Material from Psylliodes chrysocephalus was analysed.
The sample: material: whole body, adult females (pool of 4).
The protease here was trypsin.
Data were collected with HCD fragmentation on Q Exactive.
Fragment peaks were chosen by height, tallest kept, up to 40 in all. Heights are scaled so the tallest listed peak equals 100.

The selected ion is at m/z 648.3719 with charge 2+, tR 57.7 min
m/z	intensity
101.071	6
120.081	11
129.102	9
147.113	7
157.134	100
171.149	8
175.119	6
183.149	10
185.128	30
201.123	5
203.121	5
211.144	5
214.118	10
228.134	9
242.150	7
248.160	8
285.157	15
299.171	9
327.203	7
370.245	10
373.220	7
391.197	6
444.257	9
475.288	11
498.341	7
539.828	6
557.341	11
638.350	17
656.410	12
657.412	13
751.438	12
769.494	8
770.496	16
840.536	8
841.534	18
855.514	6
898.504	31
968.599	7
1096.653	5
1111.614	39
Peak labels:
147.113,y1
248.160,y2
475.288,y4
638.350,y5
751.438,y6
898.504,y7
1111.614,y10
185.128,b2
242.150,b3
299.171,b4
129.102,y1-H2O
157.134,a2
214.118,int(GGV)
228.134,int(NI)
327.203,int(IGGV)
391.197,int(LYN)
120.081,immonium F
Rank 1: AIGGVFLYNITK (very high)
Modifications: none
Molecular formula: C62H98N14O16
Theoretical neutral mass: 1294.7285 Da
Share of listed intensity explained: 61%
Bonds covered: 9 of 11
Protein match: Peroxisomal multifunctional enzyme type 2 (PSYICH_LOCUS8535, A0A9P0GF57)
Position in protein: 629-640
Observed mass: 1294.729 Da